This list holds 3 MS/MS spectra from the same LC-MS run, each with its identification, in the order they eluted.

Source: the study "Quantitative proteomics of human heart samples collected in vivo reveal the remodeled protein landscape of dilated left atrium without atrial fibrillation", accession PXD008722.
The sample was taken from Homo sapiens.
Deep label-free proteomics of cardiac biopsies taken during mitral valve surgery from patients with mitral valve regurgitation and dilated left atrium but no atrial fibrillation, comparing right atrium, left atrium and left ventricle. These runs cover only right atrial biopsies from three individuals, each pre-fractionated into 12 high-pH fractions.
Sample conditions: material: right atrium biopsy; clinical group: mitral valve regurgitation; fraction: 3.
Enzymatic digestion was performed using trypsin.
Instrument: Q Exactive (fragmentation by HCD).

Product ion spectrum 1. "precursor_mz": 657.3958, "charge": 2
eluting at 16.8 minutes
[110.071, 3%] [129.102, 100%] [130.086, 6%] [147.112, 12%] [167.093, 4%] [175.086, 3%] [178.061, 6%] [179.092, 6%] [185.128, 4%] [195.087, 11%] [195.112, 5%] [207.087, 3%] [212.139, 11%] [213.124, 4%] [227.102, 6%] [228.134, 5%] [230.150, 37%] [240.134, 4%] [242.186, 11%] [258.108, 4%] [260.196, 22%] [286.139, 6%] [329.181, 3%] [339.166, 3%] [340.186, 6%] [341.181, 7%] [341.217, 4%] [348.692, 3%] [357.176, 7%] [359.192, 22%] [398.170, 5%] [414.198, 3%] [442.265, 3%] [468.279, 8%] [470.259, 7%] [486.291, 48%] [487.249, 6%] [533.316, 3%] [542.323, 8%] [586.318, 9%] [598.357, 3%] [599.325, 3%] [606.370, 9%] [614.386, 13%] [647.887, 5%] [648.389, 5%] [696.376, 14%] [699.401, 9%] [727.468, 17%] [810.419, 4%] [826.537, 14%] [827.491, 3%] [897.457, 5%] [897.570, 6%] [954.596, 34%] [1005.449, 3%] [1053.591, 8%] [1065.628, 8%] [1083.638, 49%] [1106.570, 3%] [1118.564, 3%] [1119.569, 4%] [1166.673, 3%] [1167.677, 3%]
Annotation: 147.112: y1; 260.196: y2; 486.291: y4; 614.386: y5; 727.468: y6; 826.537: y7; 897.570: y8; 954.596: y9; 1083.638: y10; 542.323: y10++; 606.370: y11++; 230.150: b2; 359.192: b3; 487.249: b5; 586.318: b6; 699.401: b7; 827.491: b8; 1053.591: b10; 1166.673: b11; 129.102: y1-H2O; 130.086: y1-NH3; 242.186: y2-H2O; 468.279: y4-H2O; 1065.628: y10-H2O; 533.316: y10-H2O++; 212.139: b2-H2O; 213.124: b2-NH3; 341.181: b3-H2O; 647.887: p-H2O++; 227.102: internal-PE; 228.134: internal-GAV; 258.108: internal-EGA; 340.186: internal-PEL; 341.217: internal-GAVL; 357.176: internal-EGAV; 648.389: p-H2O++ M+1; 1167.677: b11 M+1
Match: TKEGAVLKPELK picked at isotope +1 (high, 99%)
Monoisotopic mass: 1311.7762 Da
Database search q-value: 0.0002
Protein: Proteasome adapter and scaffold protein ECM29 (ECPAS, Q5VYK3)
Protein positions: 314-325

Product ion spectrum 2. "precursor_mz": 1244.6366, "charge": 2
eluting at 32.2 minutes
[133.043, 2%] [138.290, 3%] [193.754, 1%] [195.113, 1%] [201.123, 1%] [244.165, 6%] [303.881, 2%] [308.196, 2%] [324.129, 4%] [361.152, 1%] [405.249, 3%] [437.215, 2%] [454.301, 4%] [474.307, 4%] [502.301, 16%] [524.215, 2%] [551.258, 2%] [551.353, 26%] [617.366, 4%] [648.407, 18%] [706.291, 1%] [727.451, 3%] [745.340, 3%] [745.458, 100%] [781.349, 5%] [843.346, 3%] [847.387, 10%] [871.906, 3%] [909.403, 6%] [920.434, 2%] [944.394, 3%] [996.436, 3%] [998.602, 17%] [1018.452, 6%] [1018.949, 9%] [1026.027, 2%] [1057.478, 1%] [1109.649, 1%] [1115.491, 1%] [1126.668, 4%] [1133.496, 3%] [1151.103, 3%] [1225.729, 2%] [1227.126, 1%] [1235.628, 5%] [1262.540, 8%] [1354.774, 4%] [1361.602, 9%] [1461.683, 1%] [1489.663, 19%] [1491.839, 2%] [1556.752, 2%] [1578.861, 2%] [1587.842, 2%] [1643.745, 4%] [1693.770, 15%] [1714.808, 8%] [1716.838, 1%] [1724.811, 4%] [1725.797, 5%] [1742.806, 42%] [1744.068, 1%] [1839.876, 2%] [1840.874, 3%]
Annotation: 244.165: y2; 454.301: y4; 551.353: y5; 648.407: y6; 745.458: y7; 998.602: y10; 1126.668: y11; 1225.729: y12; 1354.774: y13; 1491.839: y14; 1578.861: y15; 1026.027: y19++; 1151.103: y21++; 324.129: b3; 437.215: b4; 551.258: b5; 781.349: b7; 909.403: b8; 996.436: b9; 1133.496: b10; 1262.540: b11; 1361.602: b12; 1489.663: b13; 745.340: b13++; 1643.745: b15; 1742.806: b16; 871.906: b16++; 1839.876: b17; 920.434: b17++; 1115.491: b10-H2O; 1724.811: b16-H2O; 1725.797: b16-NH3; 1714.808: a16; 1235.628: p-NH3++; 195.113: internal-PP; 308.196: internal-PPL; 405.249: internal-PPPL; 502.301: internal-PPPPL; 1840.874: b17 M+1
Match: GEHLNTEQSHEVQPGVPPPPLPK picked at isotope +1 (high, 99%)
Monoisotopic mass: 2486.2554 Da
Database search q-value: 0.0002
Protein: Transforming acidic coiled-coil-containing protein 2 (TACC2, O95359)
Protein positions: 498-520

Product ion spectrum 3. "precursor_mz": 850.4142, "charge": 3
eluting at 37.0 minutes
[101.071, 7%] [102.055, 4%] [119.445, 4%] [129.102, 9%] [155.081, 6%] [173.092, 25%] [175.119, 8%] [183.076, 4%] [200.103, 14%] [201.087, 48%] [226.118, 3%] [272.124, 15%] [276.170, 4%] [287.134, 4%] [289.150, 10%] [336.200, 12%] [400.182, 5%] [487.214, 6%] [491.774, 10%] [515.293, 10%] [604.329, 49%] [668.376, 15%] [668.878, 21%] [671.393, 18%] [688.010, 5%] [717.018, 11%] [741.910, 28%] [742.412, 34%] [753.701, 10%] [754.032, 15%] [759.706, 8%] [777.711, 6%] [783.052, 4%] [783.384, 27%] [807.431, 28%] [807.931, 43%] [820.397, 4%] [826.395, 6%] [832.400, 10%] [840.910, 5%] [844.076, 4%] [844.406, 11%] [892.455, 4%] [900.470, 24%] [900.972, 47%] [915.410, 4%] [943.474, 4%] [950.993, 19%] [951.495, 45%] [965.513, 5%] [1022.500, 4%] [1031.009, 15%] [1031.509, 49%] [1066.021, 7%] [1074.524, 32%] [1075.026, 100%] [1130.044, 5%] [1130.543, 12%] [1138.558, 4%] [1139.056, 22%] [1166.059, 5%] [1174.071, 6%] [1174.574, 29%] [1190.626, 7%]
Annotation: 175.119: y1; 515.293: y5; 671.393: y6; 336.200: y6++; 491.774: y9++; 604.329: y11++; 668.376: y12++; 741.910: y13++; 807.431: y14++; 900.470: y15++; 950.993: y16++; 1031.009: y17++; 1074.524: y18++; 1138.558: y19++; 1174.071: y20++; 783.052: y20+++; 201.087: b2; 272.124: b3; 400.182: b4; 487.214: b5; 965.513: y9-NH3; 1190.626: y11-NH3; 1022.500: y17-NH3++; 1066.021: y18-NH3++; 1130.044: y19-NH3++; 183.076: b2-H2O; 173.092: a2; 844.076: p-NH3+++; 200.103: internal-AQ; 226.118: internal-PQ; 276.170: internal-FK; 287.134: internal-AQS; 101.071: imm. Q; 102.055: imm. E; 668.878: y12++ M+1; 742.412: y13++ M+1; 783.384: y20+++ M+1; 807.931: y14++ M+1; 844.406: p-NH3+++ M+1; 900.972: y15++ M+1; 951.495: y16++ M+1; 1031.509: y17++ M+1; 1075.026: y18++ M+1; 1130.543: y19-NH3++ M+1; 1139.056: y19++ M+1; 1174.574: y20++ M+1
Match: AEAQSC(cam)TWMFKPQPVDRPVGSR picked at isotope +2 (high, 99%)
Monoisotopic mass: 2546.2158 Da
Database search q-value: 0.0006
Protein: Xin actin-binding repeat-containing protein 1 (XIRP1, Q702N8)
Protein positions: 621-642